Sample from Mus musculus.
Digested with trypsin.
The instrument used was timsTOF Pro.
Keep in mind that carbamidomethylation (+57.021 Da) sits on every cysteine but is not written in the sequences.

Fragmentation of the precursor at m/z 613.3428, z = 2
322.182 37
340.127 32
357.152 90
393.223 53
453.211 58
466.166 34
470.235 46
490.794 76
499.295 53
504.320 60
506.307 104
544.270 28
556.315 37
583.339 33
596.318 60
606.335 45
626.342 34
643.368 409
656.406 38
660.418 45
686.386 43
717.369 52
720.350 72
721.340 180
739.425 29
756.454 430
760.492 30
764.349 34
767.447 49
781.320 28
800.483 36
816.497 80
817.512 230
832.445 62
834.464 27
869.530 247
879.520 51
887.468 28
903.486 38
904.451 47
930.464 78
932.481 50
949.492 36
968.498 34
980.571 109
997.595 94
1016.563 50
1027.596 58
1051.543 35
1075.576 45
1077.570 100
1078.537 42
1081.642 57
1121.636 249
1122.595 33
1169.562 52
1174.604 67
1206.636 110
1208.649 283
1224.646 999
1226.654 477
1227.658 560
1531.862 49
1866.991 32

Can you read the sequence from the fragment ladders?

The precursor at m/z 613.3428, charge 2+, has a neutral mass of 1224.671 Da.

The y series goes from the C-terminus, and its starting value is water plus a proton (19.018):
y2 322.182: +303.164 = a mass that would fit F + R
y3 393.223: +71.041 = A
y4 506.307: +113.084 = L/I
y5 643.368: +137.061 = H
y6 756.454: +113.086 = L/I
y7 869.530: +113.076 = L/I
y8 997.595: +128.065 = Q
Step from the last y ion to MH+: 228.08 = a mass that would fit M + P, or N + N

b series | from N-terminus | start H+ (1.007):
b? 357.152: +356.145 = an unread stretch
b? 470.235: +113.083 = L/I

Together the steps give <gap 228.08>QLLHLA<gap 303.164>, with each open stretch written as its mass. L = Leu or Ile.

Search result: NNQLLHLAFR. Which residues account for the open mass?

- NN: calculated 228.086, observed 228.08
- FR: calculated 303.170, observed 303.164
The whole peptide comes to 1224.673 Da, against 1224.671 measured.

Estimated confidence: 0.99
What each peak is: 322.182 y2, 340.127 b3-NH3, 357.152 b3, 393.223 y3, 453.211 b4-NH3, 470.235 b4, 490.794 y8-NH3++, 499.295 y8++, 506.307 y4, 556.315 y9++, 626.342 y5-NH3, 643.368 y5, 739.425 y6-NH3, 756.454 y6, 869.530 y7, 887.468 b8-NH3, 980.571 y8-NH3, 997.595 y8